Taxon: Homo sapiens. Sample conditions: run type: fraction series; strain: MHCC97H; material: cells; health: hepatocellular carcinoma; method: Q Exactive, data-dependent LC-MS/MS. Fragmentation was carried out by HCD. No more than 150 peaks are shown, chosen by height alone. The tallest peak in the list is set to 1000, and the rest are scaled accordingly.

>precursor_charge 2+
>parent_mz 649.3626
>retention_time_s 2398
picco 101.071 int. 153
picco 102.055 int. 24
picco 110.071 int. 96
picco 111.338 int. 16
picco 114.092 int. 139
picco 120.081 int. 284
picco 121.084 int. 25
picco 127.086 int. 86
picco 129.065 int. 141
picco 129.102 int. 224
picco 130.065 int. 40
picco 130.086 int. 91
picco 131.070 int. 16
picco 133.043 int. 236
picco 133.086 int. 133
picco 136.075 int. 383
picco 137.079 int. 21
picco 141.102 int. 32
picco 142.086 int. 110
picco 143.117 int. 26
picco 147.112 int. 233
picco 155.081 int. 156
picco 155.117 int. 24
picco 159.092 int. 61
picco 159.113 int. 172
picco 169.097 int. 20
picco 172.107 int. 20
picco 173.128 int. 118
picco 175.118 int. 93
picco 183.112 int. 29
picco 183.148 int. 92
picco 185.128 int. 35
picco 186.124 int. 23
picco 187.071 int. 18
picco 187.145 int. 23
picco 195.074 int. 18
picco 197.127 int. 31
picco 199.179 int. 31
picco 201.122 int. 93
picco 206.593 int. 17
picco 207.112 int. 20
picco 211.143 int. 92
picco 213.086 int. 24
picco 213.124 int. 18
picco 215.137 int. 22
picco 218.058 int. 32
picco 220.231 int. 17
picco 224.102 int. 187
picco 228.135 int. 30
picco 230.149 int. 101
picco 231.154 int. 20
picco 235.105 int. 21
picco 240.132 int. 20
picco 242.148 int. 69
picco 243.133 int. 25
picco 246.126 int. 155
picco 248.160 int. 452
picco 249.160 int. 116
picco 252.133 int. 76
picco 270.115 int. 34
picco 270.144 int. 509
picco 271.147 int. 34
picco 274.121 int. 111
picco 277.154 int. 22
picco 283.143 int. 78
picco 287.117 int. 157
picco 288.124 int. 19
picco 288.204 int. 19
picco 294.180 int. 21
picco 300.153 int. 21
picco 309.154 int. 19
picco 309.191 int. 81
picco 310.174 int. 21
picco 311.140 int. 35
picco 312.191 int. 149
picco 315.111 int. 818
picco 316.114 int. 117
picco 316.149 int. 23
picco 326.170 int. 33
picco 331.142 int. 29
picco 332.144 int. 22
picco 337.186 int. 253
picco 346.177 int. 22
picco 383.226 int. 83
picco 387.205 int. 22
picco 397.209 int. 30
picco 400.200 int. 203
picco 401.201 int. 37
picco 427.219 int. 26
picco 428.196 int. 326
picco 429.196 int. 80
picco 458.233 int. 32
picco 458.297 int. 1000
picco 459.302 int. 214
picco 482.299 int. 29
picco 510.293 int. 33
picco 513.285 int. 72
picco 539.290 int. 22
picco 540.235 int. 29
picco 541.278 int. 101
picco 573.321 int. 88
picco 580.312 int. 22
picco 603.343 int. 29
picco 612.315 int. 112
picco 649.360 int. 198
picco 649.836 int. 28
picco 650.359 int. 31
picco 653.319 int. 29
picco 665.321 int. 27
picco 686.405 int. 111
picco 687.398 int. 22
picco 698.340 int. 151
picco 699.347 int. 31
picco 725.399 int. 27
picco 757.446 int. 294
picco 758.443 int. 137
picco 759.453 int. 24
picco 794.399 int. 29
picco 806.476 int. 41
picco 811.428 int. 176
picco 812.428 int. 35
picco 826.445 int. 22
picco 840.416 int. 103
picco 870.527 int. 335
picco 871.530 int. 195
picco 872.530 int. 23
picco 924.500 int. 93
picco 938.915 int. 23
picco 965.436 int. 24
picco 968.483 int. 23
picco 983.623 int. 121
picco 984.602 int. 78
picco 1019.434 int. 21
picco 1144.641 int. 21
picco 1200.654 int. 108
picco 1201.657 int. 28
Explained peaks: 147.112: y1 +K | 248.160: y2 +T | 458.297: y4 +PI | 573.321: y5 +D | 686.405: y6 +L | 757.446: y7 +A | 870.527: y8 +I | 1200.654: y11 +GC[Carbamidomethyl]I | 155.081: b2 +PG | 315.111: b3 +C[Carbamidomethyl] | 428.196: b4 +I | 541.278: b5 +I | 612.315: b6 +A | 725.399: b7 +L | 840.416: b8 +D | 129.102: y1-H2O | 130.086: y1-NH3 | 230.149: y2-H2O | 127.086: a2 | 287.117: a3 | 400.200: a4 | 513.285: a5 | 812.428: a8 | 649.360: precursor++ | 183.148: internal PI-CO | 185.128: internal IA | 187.145: internal IT-CO | 197.127: internal IT-H2O | 211.143: internal PI | 213.086: internal DP | 215.137: internal IT | 218.058: internal GC[Carbamidomethyl] | 246.126: internal C[Carbamidomethyl]I-CO | 274.121: internal C[Carbamidomethyl]I | 294.180: internal PIT-H2O | 300.153: internal ALD | 312.191: internal PIT | 326.170: internal LDP | 331.142: internal GC[Carbamidomethyl]I | 387.205: internal C[Carbamidomethyl]II | 397.209: internal ALDP | 427.219: internal DPIT | 133.043: imm. C(cam) | 231.154: y2-H2O M+1 | 316.114: b3 M+1 | 401.201: a4 M+1 | 429.196: b4 M+1 | 459.302: y4 M+1 | 758.443: y7 M+1 | 759.453: y7 M+2 | 871.530: y8 M+1 | 872.530: y8 M+2 | 1201.657: y11 M+1
Top hit: PGC[Carbamidomethyl]IIALDPITK (99%)
Calculated mass: 1296.7112 Da | Precursor mass error: -0.4 ppm | Cleavages seen: 10 of 11 | Species: Homo sapiens | Order not fixed by the main ion series: P9-I10